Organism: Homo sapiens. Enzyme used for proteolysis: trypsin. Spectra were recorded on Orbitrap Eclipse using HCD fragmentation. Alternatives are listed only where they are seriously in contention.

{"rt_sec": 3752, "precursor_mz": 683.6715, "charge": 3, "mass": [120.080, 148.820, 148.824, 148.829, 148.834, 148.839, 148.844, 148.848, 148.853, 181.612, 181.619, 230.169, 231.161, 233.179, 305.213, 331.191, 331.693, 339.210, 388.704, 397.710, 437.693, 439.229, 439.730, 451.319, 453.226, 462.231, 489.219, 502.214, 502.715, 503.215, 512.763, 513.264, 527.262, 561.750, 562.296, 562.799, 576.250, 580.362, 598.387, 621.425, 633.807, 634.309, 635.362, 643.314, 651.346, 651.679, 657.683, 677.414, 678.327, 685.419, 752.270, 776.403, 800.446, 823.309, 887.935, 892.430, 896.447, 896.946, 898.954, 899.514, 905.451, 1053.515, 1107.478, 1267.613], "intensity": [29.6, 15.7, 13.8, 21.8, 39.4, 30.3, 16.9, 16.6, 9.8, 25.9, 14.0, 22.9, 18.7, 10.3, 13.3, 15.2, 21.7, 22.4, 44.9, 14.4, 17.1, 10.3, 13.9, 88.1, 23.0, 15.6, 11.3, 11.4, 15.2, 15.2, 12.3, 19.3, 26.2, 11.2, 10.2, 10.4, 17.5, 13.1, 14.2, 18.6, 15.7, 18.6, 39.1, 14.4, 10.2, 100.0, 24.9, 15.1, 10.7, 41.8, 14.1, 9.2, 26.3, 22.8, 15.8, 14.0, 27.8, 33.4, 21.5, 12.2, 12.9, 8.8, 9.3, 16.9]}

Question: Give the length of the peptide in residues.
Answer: It has 11 residues.

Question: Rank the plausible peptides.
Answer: (+304.21)-RMS(+79.97)DEFVDSFK(+304.21), probability 99%

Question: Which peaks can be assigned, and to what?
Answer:
120.08: F immonium
231.16: b1 2+
305.21: intact tag
331.19: b3-H3PO4 2+
388.70: b4-H3PO4 2+
437.69: b4 2+
451.32: y1
453.23: b5-H3PO4 2+
502.21: b5 2+
598.39: y2
633.81: b8-H3PO4 2+
634.31: b8-H3PO4 2+ 13C
685.42: y3
776.40: b4-H3PO4
800.45: y4
899.51: y5
905.45: b5-H3PO4

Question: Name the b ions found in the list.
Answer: b1, b4 and b5.

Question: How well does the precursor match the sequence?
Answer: By calculation the m/z is 683.6718, which means an error of -0.4 ppm.